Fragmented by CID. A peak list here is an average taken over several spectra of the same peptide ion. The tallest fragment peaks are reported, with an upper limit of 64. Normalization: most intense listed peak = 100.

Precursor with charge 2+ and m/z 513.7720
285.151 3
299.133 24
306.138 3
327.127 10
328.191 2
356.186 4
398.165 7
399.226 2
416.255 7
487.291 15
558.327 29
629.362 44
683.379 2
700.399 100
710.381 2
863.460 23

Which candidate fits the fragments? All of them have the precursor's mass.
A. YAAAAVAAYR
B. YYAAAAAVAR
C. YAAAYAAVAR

Candidate B.

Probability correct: 0.99
Peak identities: 416.26 y4; 487.29 y5; 558.33 y6; 629.36 y7; 700.40 y8; 863.46 y9; 327.13 b2; 398.17 b3; 328.19 y3-NH3; 399.23 y4-NH3; 683.38 y8-NH3; 299.13 a2; 285.15 internal AAAA; 306.14 internal YAA